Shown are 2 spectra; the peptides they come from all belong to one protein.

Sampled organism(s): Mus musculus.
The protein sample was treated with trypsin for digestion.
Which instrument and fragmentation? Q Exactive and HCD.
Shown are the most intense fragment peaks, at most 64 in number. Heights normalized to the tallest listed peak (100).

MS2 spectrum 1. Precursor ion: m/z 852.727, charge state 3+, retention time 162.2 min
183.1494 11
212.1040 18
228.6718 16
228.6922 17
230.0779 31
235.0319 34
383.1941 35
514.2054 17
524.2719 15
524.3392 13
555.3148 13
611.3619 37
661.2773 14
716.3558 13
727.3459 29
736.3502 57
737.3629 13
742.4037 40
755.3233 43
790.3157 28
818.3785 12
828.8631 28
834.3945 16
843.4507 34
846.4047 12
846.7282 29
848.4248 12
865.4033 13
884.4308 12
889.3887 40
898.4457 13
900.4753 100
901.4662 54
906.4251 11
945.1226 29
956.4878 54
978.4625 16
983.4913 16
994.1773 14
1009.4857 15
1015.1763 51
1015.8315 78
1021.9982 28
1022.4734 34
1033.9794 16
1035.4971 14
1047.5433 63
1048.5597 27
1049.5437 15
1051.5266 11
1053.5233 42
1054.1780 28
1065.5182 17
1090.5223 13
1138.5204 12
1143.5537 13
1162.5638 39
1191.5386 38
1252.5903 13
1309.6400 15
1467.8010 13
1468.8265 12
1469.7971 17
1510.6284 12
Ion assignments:
b2	230.08
b4	514.21
y9^2	524.27
y4	524.34
y5	611.36
b5	661.28
y18^3	727.35
y6	742.40
b12^2	755.32
b6	790.32
b13^2	828.86
y14^2	834.39
y7	843.45
prec-H2O^3	846.73
b7	889.39
y8	900.48
y17^2	1022.00
y9	1047.54
y18^2	1090.52
y10	1162.56
b20^2	1191.54
y11	1309.64
Proposed peptides: {"DNFHFEVKDDFDFGTMSHVIR": "near certain, 99%"}

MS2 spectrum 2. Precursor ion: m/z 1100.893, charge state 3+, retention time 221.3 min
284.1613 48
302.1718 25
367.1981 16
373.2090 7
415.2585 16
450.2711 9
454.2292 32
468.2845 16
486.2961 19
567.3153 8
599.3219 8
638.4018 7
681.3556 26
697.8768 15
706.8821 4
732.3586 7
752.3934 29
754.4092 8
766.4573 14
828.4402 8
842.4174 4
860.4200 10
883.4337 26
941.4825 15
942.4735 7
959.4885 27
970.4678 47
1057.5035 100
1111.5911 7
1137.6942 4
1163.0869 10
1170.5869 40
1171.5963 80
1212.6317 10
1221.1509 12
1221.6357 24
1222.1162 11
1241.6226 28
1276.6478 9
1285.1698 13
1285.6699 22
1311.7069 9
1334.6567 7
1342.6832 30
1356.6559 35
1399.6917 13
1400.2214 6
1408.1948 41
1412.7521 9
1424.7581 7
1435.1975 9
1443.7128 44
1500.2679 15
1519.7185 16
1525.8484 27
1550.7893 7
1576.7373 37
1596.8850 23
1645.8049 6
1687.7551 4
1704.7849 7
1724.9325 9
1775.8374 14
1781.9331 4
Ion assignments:
y5^2	284.16
b3	302.17
y3	367.20
b4	415.26
y4	454.23
b5-H2O	468.28
b5	486.30
y5	567.32
b6-H2O	599.32
internal PRVTIA	638.40
y6	681.36
b13-H2O^2	697.88
b13^2	706.88
b7	732.36
y7	752.39
b14-H2O^2	754.41
b8-H2O	842.42
b8	860.42
y8	883.43
b9-H2O	941.48
b9-NH3	942.47
b9	959.49
y9	970.47
y10	1057.50
y22-NH3^2	1163.09
y11	1170.59
y22^2	1171.60
b11	1212.63
y23^2	1221.15
y12	1241.62
y24-NH3^2	1276.65
y24^2	1285.17
y24^2+i	1285.67
b12	1311.71
y25^2	1342.68
y13	1356.66
y26-NH3^2	1399.69
y26^2	1408.19
b13	1412.75
y27-NH3^2	1435.20
y27^2	1443.71
y28^2	1500.27
y14	1519.72
b14	1525.85
y15	1576.74
b15	1596.89
y16-NH3	1687.76
y16	1704.78
b16	1724.93
y17	1775.84
b17	1781.93
Proposed peptides: {"TTVLAMDQVPRVTIAQGYDALSSMANISGYK": "near certain, 99%"}

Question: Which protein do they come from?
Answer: NAD(P) transhydrogenase, mitochondrial (Nnt, Q61941).

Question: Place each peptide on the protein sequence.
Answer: TTVLAMDQVPRVTIAQGYDALSSMANISGYK (172-202), DNFHFEVKDDFDFGTMSHVIR (404-424).

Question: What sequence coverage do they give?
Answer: covered=52; length=1086 residues; coverage=5%